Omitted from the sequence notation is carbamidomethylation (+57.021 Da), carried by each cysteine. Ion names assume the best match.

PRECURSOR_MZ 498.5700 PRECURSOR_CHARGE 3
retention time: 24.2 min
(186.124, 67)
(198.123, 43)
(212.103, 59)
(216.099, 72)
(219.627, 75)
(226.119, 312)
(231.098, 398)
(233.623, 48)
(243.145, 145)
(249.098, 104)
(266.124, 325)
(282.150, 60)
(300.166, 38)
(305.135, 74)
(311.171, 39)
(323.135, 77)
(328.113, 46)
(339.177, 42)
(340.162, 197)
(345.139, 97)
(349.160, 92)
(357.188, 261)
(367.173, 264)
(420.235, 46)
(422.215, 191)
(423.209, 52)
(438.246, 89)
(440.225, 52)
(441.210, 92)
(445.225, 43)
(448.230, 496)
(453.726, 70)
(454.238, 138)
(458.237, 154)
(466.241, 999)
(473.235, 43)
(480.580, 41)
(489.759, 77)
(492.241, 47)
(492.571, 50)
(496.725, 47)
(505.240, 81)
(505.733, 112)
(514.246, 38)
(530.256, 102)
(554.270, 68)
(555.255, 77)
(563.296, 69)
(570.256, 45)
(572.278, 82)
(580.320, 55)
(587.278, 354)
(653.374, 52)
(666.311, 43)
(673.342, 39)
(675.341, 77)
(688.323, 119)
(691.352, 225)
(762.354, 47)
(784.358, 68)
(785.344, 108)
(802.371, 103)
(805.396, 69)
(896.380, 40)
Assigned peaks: y2 (231.10), y3 (345.14), y4 (473.24), y5 (530.26), y6 (587.28), y7 (688.32), y8 (802.37), y10++ (514.25), b2 (266.12), b3 (367.17), b4 (466.24), b4++ (233.62), b5 (563.30), b5++ (282.15), b6 (691.35), b7 (805.40), b8++ (453.73), y3-NH3 (328.11), y6-NH3 (570.26), y8-H2O (784.36), y8-NH3 (785.34), y10-H2O++ (505.24), y10-NH3++ (505.73), b2-NH3 (249.10), b3-H2O (349.16), b4-H2O (448.23), b6-H2O (673.34), a3 (339.18), a4 (438.25), precursor-H2O+++ (492.24), precursor-NH3+++ (492.57), GK internal (186.12), PQ-CO internal (198.12), NP internal (212.10), NT internal (216.10), PQ internal (226.12), KN internal (243.15), GKN internal (300.17), PQN internal (340.16), GGKN internal (357.19), PQNT internal (441.21), PQNTGG internal (555.26)
Candidate sequences:
* HQTVPQNTGGKNPD picked at isotope +1 [0.90]
PTMs: none
Molecular formula: C61H97N21O23
Intensity explained: 80%
Protein: Serotransferrin (TF, P02787)
Organism: Homo sapiens
Precursor neutral mass: 1492.688 Da (M+1 peak)
Residues the ladder does not order: H1-Q2, P13-D14

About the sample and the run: Taxonomy: Homo sapiens. Fragmentation used: HCD.